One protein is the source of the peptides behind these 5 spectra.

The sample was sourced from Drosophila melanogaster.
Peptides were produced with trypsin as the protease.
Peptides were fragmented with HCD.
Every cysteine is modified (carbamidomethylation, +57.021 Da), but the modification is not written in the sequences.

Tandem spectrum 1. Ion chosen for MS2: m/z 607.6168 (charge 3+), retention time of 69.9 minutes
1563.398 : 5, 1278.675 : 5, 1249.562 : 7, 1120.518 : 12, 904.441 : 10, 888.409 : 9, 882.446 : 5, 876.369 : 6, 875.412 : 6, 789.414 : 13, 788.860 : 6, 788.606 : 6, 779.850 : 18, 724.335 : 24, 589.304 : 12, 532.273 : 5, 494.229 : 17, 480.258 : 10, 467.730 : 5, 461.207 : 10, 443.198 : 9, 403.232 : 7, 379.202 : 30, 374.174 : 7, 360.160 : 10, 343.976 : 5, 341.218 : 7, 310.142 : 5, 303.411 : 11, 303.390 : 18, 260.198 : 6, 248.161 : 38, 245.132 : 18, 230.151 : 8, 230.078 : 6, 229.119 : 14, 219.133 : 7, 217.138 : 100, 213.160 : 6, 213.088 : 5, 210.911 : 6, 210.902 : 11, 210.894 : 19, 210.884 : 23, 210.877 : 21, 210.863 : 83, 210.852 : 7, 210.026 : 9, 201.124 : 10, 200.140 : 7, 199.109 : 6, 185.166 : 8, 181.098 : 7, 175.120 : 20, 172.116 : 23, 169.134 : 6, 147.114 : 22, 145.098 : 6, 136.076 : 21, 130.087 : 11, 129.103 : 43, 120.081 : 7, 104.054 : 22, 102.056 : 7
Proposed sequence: MIEPTESEDKEELDR
Estimated probability: 0.99
Annotation:
imm(E) 102.056
imm(M) 104.054
y1 175.120
a2 217.138
b2 245.132
b3 374.174
y3 403.232
y4 532.273
y12^2+ 724.335
y13-H2O^2+ 779.850
y13^2+ 788.860
y6 789.414
y7 904.441
y9 1120.518
y10 1249.562

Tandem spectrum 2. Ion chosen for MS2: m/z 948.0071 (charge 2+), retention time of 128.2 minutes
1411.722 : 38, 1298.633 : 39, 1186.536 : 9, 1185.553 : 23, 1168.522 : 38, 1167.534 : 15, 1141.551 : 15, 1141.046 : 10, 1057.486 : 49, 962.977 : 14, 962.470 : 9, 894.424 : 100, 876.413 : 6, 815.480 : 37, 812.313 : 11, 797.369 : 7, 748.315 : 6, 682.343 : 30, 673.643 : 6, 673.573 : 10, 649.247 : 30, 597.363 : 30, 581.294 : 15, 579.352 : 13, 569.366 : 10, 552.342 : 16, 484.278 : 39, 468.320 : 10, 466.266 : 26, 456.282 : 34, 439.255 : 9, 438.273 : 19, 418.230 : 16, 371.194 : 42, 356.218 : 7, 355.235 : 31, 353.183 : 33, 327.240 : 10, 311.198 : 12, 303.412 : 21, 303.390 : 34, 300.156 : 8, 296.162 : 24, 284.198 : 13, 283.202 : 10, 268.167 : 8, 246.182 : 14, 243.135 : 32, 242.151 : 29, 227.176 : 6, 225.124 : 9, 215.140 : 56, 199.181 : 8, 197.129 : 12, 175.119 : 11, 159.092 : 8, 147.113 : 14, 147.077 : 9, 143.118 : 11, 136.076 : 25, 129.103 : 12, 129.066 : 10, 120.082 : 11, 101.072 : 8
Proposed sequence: ELAGILLQYPDTYGDVK
Estimated probability: 0.90
Annotation:
imm(Q) 101.072
internal-AG 129.066
y1-H2O 129.103
imm(Y) 136.076
y1 147.113
internal-IL-CO 199.181
a2 215.140
b2-H2O 225.124
internal-IL 227.176
internal-LQ 242.151
b2 243.135
y2 246.182
internal-GIL 284.198
b3-H2O 296.162
b4-H2O 353.183
internal-LLQ 355.235
b4 371.194
y4 418.230
a5 456.282
b5-H2O 466.266
internal-ILLQ 468.320
b5 484.278
a6 569.366
b6-H2O 579.352
y5 581.294
b6 597.363
internal-PDTYGD 649.247
y6 682.343
y7 797.369
y8-H2O 876.413
y8 894.424
y9 1057.486
y10-H2O 1167.534
y10-NH3 1168.522
y10 1185.553
y11 1298.633
y12 1411.722

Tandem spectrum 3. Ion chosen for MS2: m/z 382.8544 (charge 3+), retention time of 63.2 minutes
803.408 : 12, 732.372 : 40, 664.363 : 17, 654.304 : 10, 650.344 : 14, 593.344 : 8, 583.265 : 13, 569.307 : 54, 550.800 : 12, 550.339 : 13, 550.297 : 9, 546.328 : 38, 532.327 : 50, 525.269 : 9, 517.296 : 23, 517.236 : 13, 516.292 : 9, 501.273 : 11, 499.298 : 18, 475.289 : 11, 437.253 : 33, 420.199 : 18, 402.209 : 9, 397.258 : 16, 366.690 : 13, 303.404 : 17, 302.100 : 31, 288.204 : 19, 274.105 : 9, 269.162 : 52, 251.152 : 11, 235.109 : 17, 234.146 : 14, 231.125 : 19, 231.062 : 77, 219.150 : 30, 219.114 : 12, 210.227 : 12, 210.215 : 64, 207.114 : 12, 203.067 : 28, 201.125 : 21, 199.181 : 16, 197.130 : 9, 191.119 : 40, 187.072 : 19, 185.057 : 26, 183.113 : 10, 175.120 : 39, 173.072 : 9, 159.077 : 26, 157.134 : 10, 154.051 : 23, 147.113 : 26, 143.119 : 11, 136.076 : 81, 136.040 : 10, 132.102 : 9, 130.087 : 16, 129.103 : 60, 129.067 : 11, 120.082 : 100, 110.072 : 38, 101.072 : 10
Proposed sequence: IDDAYGDKHL
Estimated probability: 0.99
Annotation:
imm(H) 110.072
y1 132.102
imm(Y) 136.076
a2 201.125
y2-H2O 251.152
y2 269.162
internal-DDA 302.100
y6^2+ 366.690
y3 397.258
y7^2+ 402.209
y9^2+ 517.236
y5 569.307
y6 732.372
y7 803.408

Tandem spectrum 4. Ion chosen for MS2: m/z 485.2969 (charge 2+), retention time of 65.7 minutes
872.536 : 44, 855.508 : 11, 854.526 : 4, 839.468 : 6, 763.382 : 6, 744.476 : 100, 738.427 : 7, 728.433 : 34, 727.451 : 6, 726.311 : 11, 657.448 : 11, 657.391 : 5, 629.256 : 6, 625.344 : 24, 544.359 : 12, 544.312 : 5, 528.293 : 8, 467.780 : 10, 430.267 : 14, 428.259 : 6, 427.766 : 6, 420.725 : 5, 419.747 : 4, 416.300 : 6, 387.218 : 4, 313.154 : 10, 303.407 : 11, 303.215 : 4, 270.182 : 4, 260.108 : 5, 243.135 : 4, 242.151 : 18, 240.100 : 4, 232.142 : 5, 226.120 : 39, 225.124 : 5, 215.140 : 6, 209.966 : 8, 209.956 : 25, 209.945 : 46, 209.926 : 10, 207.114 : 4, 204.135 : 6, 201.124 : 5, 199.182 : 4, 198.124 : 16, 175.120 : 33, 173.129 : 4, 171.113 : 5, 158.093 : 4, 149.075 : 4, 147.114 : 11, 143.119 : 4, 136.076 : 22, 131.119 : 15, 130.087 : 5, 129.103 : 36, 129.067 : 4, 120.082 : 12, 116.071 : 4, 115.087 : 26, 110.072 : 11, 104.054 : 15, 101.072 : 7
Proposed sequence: PQSIQLKR
Estimated probability: 0.99
Annotation:
imm(Q) 101.072
y1-NH3 158.093
y1 175.120
a2 198.124
b2 226.120
y2 303.215
b3 313.154
y3 416.300
y7-H2O^2+ 427.766
y7-NH3^2+ 428.259
y4 544.359
y5 657.448
y6-NH3 727.451
y6 744.476
y7-H2O 854.526
y7-NH3 855.508
y7 872.536

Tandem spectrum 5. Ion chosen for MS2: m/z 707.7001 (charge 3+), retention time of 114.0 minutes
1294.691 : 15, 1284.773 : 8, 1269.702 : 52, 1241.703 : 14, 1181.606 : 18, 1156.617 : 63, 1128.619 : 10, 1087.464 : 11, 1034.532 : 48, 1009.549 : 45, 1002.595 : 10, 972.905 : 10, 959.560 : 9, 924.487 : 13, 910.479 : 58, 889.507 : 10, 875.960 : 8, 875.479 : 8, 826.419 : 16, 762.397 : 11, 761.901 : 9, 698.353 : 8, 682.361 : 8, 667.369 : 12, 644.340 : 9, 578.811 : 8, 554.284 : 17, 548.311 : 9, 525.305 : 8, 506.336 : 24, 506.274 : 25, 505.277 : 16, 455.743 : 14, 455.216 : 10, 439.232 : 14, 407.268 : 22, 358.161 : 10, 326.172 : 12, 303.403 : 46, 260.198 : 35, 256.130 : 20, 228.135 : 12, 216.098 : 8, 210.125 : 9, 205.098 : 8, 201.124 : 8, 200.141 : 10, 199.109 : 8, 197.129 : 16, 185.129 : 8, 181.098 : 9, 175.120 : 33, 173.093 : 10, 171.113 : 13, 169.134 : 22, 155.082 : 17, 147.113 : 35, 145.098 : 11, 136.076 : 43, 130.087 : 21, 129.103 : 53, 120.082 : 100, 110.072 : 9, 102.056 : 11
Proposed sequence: ATTPVEEVIFPTKSDFPSR
Estimated probability: 0.99
Annotation:
imm(E) 102.056
imm(F) 120.082
a2 145.098
b2-H2O 155.082
b2 173.093
y1 175.120
b3-H2O 256.130
internal-PVE 326.172
internal-VEE 358.161
internal-PVEE 455.216
y4 506.274
internal-PVEEV 554.284
internal-PVEEVI 667.369
y13^2+ 761.901
y13^2+ M+1 762.397
y14^2+ 826.419
y15^2+ 875.960
y16^2+ 924.487
y9 1034.532
y10 1181.606
y11 1294.691

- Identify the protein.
  Glycine cleavage system P protein (Gldc, Q9VH09).

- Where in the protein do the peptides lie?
  ATTPVEEVIFPTKSDFPSR (22-40), PQSIQLKR (70-77), ELAGILLQYPDTYGDVK (232-248), MIEPTESEDKEELDR (880-894), IDDAYGDKHL (965-974).

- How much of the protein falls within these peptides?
  Residues covered: 69; residues in the protein: 985; coverage: 7%.